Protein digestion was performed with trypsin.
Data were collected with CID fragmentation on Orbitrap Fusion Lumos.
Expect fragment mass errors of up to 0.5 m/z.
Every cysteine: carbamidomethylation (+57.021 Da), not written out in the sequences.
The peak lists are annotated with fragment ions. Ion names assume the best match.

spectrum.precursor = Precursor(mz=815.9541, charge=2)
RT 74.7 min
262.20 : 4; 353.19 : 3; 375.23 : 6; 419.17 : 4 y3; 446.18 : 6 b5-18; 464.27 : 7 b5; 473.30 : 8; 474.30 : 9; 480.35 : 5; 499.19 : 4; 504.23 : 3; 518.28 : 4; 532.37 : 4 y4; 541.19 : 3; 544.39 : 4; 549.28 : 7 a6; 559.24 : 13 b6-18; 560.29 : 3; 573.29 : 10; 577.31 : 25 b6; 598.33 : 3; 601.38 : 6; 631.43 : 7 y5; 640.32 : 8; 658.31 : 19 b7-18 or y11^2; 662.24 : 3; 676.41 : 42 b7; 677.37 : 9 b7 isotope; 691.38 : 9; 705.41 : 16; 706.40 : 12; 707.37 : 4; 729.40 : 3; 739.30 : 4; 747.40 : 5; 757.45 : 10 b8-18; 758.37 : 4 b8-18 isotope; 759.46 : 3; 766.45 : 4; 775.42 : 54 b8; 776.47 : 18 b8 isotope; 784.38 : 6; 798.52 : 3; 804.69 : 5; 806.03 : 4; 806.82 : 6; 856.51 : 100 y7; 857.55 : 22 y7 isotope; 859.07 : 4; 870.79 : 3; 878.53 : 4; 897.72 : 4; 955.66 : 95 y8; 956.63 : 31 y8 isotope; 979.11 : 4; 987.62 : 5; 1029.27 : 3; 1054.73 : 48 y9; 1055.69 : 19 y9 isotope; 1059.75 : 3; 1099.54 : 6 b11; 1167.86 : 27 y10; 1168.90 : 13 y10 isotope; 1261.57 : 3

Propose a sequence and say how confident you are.
SDGGFLVVPQVLIMR (secure, 99%)

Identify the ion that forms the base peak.
Assignment for m/z 856.51: y7, i.e. the last 7 residues (PQVLIMR), charge 1+.

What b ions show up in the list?
b5, b6, b7, b8 and b11.